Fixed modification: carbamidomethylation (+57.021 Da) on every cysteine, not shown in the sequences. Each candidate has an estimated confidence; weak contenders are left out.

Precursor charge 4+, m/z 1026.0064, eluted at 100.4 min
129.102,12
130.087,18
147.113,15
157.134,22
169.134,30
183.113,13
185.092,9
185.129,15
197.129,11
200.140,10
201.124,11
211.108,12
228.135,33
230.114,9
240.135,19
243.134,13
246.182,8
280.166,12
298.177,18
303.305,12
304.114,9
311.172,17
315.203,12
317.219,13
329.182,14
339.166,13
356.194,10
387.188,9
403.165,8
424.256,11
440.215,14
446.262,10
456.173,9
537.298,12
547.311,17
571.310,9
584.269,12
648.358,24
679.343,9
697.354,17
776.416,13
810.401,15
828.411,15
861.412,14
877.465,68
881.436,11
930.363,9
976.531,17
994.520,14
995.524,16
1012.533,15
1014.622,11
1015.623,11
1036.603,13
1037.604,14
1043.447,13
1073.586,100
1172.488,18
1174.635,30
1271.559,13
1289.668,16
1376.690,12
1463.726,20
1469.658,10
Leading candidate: ALGSLEGSPSLPDQDKADCIEVQVQSSDTPVTQTTEAVK - 90%
PTMs: only the fixed ones; Precursor error: +5.4 ppm; Share of listed intensity explained: 76%; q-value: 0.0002; From protein: A-kinase anchor protein 12 (Akap12, Q9WTQ5); Residues: 1348-1386; Precursor neutral mass: 4099.996 Da
Labelled peaks:
  129.10 y1-H2O
  130.09 y1-NH3
  147.11 y1
  157.13 a2
  169.13 internal PV-CO
  183.11 internal SL-H2O
  185.09 internal SP
  185.13 b2
  197.13 internal PV
  200.14 internal KA
  201.12 internal SL
  228.14 internal VQ
  230.11 internal TQ
  243.13 internal LE
  246.18 y2
  280.17 internal PSL-H2O
  298.18 internal PSL
  304.11 internal SDT
  311.17 b4-H2O
  317.22 y3
  329.18 b4
  356.19 internal QVQ
  387.19 internal GSLE
  403.17 internal CIE
  424.26 b5-H2O
  446.26 y4
  456.17 internal PDQD
  537.30 y10++
  547.31 y5
  571.31 b6
  584.27 internal PDQDK
  648.36 y6
  697.35 b8-H2O
  776.42 y7
  877.47 y8
  881.44 b10-H2O
  976.53 y9
  994.52 b11-H2O
  995.52 b11-H2O isotope
  1012.53 b11
  1073.59 y10
  1174.64 y11
  1289.67 y12
  1376.69 y13
  1463.73 y14

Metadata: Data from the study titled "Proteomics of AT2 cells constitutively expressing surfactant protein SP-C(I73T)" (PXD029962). Sample source (organism): Mus musculus. Sample conditions: strain: C57BL/6J; material: isolated lung alveolar type 2 cells; genotype: Sftpc I73T knock-in (I73T/CreERT). The protein sample was treated with trypsin for digestion. Acquisition details: instrument Q Exactive HF, fragmentation HCD.